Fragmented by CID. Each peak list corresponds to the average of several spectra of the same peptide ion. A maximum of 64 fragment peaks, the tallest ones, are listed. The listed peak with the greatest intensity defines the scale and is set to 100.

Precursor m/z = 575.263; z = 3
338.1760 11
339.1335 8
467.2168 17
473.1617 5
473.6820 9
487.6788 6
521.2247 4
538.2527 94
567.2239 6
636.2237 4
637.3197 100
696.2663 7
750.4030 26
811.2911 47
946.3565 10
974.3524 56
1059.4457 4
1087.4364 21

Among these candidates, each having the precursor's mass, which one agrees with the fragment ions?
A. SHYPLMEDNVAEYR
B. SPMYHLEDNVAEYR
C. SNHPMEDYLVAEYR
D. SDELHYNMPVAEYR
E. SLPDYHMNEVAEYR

Which one? C, SNHPMEDYLVAEYR. Compare the matched b and y ions: 5 for A, 5 for B, 12 for C, 5 for D and 5 for E.

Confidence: very high
Peak assignments: 338.1760 y2 | 467.2168 y3 | 538.2527 y4 | 637.3197 y5 | 750.4030 y6 | 339.1335 b3 | 567.2239 b5 | 696.2663 b6 | 811.2911 b7 | 974.3524 b8 | 487.6788 b8²⁺ | 1087.4364 b9 | 521.2247 y4-NH3 | 946.3565 a8 | 1059.4457 a9 | 473.1617 int. PMED | 636.2237 int. PMEDY